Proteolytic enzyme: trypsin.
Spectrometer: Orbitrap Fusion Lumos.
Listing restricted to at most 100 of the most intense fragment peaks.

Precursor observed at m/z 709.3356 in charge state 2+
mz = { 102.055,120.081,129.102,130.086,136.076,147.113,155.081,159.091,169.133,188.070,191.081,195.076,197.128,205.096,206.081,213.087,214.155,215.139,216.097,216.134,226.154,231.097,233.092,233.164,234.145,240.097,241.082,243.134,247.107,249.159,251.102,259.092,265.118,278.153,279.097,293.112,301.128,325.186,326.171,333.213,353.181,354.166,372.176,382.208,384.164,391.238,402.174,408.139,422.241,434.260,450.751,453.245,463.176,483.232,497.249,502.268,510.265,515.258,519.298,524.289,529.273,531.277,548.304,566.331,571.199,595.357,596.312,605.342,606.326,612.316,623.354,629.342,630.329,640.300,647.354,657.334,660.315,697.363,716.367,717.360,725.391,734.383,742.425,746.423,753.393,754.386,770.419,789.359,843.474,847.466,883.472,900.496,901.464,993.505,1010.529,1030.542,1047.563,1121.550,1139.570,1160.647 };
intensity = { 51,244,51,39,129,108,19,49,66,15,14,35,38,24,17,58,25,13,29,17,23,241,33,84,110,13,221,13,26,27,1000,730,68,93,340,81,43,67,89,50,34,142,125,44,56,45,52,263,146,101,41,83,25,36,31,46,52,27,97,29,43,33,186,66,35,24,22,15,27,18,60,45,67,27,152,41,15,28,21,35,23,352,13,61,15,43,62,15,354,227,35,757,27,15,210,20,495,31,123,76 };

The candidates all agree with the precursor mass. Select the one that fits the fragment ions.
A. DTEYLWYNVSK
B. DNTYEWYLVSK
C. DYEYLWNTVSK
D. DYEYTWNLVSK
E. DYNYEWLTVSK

Answer: C (DYEYLWNTVSK).

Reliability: 0.99
Fragment ions:
  102.055 immonium E
  129.102 y1-H2O
  130.086 y1-NH3
  136.076 immonium Y
  147.113 y1
  159.091 immonium W
  216.134 y2-H2O
  234.145 y2
  251.102 a2
  279.097 b2
  333.213 y3
  384.164 internal-WNT-H2O
  402.174 internal-WNT
  408.139 b3
  434.260 y4
  515.258 internal-LWNT
  531.277 y5-NH3
  548.304 y5
  571.199 b4
  716.367 y6-H2O
  717.360 y6-NH3
  734.383 y6
  847.466 y7
  993.505 y8-NH3
  1010.529 y8
  1139.570 y9